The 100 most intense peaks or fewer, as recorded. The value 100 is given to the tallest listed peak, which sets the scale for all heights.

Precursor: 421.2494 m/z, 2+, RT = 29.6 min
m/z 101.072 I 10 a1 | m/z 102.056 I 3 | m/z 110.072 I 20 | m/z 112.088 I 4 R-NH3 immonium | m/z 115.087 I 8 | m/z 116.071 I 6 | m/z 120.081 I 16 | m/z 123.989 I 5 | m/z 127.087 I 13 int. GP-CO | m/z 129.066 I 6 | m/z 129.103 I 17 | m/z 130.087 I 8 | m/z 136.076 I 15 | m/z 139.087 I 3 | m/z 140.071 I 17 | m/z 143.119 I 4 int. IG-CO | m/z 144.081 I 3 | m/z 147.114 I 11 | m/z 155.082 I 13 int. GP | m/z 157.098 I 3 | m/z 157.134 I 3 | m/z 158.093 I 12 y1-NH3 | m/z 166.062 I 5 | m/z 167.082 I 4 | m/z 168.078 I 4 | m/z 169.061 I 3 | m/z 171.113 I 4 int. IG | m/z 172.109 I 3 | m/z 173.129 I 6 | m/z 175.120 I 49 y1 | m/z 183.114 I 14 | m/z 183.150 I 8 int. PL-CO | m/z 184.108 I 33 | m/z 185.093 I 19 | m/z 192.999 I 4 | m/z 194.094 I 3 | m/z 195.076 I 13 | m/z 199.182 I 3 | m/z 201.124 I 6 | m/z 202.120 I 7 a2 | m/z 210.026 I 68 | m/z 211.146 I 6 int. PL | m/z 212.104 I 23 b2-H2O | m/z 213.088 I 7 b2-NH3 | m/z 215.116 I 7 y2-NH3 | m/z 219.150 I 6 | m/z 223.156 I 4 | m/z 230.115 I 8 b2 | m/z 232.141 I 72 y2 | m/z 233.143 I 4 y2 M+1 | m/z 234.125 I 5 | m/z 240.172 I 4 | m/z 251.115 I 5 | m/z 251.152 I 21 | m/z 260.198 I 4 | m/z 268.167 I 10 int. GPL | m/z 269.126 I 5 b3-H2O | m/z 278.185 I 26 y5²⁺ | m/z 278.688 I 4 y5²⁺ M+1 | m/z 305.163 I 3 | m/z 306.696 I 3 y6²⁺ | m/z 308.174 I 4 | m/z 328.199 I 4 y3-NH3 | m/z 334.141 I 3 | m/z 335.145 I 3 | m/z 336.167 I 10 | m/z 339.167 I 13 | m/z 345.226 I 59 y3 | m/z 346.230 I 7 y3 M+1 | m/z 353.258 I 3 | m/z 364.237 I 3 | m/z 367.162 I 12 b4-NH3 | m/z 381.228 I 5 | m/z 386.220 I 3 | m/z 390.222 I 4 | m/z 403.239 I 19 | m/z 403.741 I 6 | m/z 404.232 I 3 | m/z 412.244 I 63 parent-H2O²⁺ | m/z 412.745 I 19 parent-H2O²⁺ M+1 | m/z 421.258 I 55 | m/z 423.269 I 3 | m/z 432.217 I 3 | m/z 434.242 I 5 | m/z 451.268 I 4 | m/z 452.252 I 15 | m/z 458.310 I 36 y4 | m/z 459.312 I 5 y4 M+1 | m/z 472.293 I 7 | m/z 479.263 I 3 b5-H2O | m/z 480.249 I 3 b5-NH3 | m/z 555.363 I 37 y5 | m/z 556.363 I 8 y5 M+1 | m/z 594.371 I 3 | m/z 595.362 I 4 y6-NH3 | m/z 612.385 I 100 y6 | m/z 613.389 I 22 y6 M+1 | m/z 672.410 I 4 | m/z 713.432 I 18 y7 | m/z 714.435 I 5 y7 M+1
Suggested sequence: QTGPLIGR, very high
Monoisotopic mass: 840.4818 Da
Error: +3.0 ppm
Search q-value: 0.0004
Order taken from the database: none

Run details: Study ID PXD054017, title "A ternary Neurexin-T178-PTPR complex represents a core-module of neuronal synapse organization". Species listed for the study: Mus musculus and Rattus norvegicus. Proteins were proteolysed with trypsin. Fragment ions were generated by HCD.